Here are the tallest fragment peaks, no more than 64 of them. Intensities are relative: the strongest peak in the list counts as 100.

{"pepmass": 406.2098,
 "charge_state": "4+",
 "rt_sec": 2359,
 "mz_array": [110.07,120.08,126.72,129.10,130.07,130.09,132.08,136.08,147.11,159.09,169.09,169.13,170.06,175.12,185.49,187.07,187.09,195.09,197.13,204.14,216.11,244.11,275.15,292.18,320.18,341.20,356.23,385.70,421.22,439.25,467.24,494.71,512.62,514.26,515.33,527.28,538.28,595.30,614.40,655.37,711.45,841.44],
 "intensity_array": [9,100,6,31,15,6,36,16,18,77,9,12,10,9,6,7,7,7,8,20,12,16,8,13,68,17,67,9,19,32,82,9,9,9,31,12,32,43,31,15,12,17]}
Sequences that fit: {"RYFAGWADKWHGK": 0.99}
Molecular formula: C78H104N22O17
Calculated mass: 1620.7950 Da
Error: +9.3 ppm
Explained intensity: 70%
Bonds covered: 11 of 12
From protein: Aldehyde dehydrogenase X, mitochondrial (ALDH1B1, P30837)
Position in protein: 147-159
Taxon: Homo sapiens
Observed mass: 1620.810 Da
Residues the ladder does not order: R1-Y2
Ions assigned:
m/z 110.07: immonium H
m/z 120.08: immonium F
m/z 129.10: y1-H2O+
m/z 130.09: y1-NH3+
m/z 136.08: immonium Y
m/z 147.11: y1+
m/z 159.09: immonium W
m/z 187.07: int. AD
m/z 195.09: int. HG
m/z 204.14: y2+
m/z 216.11: int. GW-CO
m/z 244.11: int. GW
m/z 292.18: a2+
m/z 320.18: b2+
m/z 341.20: y3+
m/z 385.70: y6++
m/z 421.22: y7++
m/z 439.25: a3+
m/z 467.24: b3+
m/z 514.26: y8++
m/z 527.28: y4+
m/z 538.28: b4+
m/z 595.30: b5+
m/z 655.37: y5+
m/z 841.44: y7+

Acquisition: Sample organism: Homo sapiens. Frag. method: HCD.